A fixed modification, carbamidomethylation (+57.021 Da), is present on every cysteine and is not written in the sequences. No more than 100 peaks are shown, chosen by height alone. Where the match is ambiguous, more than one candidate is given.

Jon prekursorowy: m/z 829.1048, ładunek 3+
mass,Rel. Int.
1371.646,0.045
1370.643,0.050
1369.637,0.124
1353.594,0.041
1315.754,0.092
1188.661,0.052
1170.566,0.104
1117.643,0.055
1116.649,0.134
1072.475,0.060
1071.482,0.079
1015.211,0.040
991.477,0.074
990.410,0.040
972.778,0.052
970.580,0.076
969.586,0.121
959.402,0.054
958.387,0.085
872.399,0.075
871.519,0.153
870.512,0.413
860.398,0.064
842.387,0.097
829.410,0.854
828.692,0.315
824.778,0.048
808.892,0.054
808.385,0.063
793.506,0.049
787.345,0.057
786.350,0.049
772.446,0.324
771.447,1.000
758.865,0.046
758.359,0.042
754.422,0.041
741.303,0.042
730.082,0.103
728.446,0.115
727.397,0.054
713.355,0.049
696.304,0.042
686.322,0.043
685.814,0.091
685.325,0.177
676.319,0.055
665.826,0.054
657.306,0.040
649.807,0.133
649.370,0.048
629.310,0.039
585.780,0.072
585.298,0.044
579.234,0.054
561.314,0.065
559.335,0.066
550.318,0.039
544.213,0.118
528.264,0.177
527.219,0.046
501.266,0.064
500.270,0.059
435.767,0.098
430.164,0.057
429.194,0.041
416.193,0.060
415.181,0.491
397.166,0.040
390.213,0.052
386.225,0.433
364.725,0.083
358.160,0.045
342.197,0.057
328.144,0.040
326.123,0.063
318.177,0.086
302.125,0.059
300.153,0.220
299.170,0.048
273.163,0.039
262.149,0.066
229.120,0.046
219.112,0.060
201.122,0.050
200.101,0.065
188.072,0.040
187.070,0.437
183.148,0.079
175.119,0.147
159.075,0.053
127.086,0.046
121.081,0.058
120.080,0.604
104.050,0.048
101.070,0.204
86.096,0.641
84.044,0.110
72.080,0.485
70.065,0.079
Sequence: DALDIEEGDLVQAFVVPIK(carb)QSR
Probability correct: 90%
Modifications: carbamylation on K19
Molecular formula: C109H177N29O37
Theoretical neutral mass: 2484.2860 Da
Precursor mass error: +2.6 ppm
Bond coverage: 17 of 21
Neutral mass: 2484.293 Da
Order taken from the database: D1-A2, G8-D9, Q12-A13, P17-I18
Interpreted peaks:
m/z 771.447: y6
m/z 86.096: immonium L/I
m/z 120.080: immonium F
m/z 415.181: b4
m/z 72.080: immonium V
m/z 187.070: b2
m/z 386.225: y6++
m/z 870.512: y7
m/z 772.446: y6 13C
m/z 300.153: b3
m/z 101.070: immonium Q
m/z 528.264: b5
m/z 871.519: y7 13C
m/z 175.119: y1
m/z 1116.649: y9
m/z 1369.637: b13
m/z 969.586: y8
m/z 84.044: immonium E-H2O
m/z 1170.566: b11
m/z 435.767: y7++
m/z 1315.754: y11
m/z 958.387: b9
m/z 1071.482: b10
m/z 70.065: immonium P
m/z 262.149: y2
m/z 561.314: y4
m/z 200.101: internal QA
m/z 219.112: internal AF
m/z 500.270: a5
m/z 1117.643: y9 13C
m/z 159.075: a2
m/z 390.213: y3
m/z 1370.643: b13 13C
m/z 786.350: b7
m/z 299.170: internal VQA
m/z 649.370: y11-H2O++
m/z 358.160: internal DIE
m/z 1371.646: b13 13C2
m/z 758.359: a7
m/z 754.422: y6-NH3
m/z 429.194: internal IEEG
m/z 657.306: b6
m/z 188.072: b2 13C
m/z 397.166: b4-H2O
m/z 550.318: y9-NH3++
m/z 629.310: a6

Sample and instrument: Origin (species): Haloferax mediterranei ATCC 33500. The sample: strain: R-4 (ATCC 33500); material: membrane fraction (detergent micelles); genotype: wild type; treatment: anaerobic with 50 mM nitrate (denitrifying); time: 6 days anaerobic incubation; medium: 20% salt water with 0.5% yeast extract; extract: Triton X-100 solubilised membrane proteins; method: reversed-phase peptide LC, positive ESI QTOF, Auto MS/MS. Cleaved with trypsin. Fragmentation technique: CID.